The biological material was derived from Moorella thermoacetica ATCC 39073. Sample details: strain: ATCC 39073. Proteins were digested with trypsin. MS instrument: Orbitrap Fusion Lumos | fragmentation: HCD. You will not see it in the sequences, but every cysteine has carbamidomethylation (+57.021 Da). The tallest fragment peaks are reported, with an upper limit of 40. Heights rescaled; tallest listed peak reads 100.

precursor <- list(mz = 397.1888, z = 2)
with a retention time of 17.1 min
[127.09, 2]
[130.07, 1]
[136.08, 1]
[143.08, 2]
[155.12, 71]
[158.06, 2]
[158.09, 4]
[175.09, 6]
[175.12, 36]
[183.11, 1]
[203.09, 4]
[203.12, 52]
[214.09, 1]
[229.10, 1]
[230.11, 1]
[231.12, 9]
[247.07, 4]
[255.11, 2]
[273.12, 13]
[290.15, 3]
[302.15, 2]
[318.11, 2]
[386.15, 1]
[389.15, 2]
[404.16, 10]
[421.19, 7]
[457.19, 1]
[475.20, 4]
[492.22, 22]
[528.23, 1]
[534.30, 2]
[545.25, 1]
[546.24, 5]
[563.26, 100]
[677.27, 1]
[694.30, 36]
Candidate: VMAAMDR, probability 99%
Theoretical neutral mass: 792.3622 Da
Precursor mass error: +1.0 ppm
Share of listed intensity explained: 77%
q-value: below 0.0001
Neutral mass: 792.363 Da
Explained peaks:
[127.09, 2] "?"
[130.07, 1] "?"
[136.08, 1] "?"
[143.08, 2] "internal AA"
[155.12, 71] "?"
[158.06, 2] "?"
[158.09, 4] "y1-NH3"
[175.09, 6] "?"
[175.12, 36] "y1"
[183.11, 1] "?"
[203.09, 4] "internal MA"
[203.12, 52] "a2"
[214.09, 1] "?"
[229.10, 1] "?"
[230.11, 1] "?"
[231.12, 9] "b2"
[247.07, 4] "internal MD"
[255.11, 2] "?"
[273.12, 13] "y2-NH3"
[290.15, 3] "y2"
[302.15, 2] "b3"
[318.11, 2] "internal AMD"
[386.15, 1] "?"
[389.15, 2] "internal AAMD"
[404.16, 10] "y3-NH3"
[421.19, 7] "y3"
[457.19, 1] "?"
[475.20, 4] "y4-NH3"
[492.22, 22] "y4"
[528.23, 1] "?"
[534.30, 2] "?"
[545.25, 1] "y5-H2O"
[546.24, 5] "y5-NH3"
[563.26, 100] "y5"
[677.27, 1] "y6-NH3"
[694.30, 36] "y6"